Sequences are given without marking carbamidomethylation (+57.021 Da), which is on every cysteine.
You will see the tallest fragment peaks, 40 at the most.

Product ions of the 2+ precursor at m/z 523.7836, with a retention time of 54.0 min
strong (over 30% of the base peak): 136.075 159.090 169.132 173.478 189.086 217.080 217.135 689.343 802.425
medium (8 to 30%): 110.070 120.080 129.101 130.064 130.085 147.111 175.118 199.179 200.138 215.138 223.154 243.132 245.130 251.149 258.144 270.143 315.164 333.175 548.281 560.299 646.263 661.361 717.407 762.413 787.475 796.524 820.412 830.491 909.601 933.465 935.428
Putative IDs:
#1 IMLEIDNAK | 0.99
Calculated mass: 1045.5478 Da; Precursor mass error: +4.6 ppm; Explained intensity: 32%; Bonds covered: 5 of 8; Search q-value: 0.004; Stretches of unproven order: I5-A8
Identified fragments:
- a2, 217.14
- y7, 802.43
- y6, 689.34
- b2, 245.13
- y1-H2O, 129.10
- y8, 933.47
- y2-H2O, 200.14
- y5, 560.30
- y1, 147.11
- y3-NH3, 315.16
- y1-NH3, 130.09

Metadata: Sample origin: Labeo rohita. Recorded for this sample: material: intestine tissue; treatment: vehicle (PBS injection); time: 48 hours post infection. Enzyme: trypsin. Instrument and fragmentation method: Orbitrap Fusion, HCD.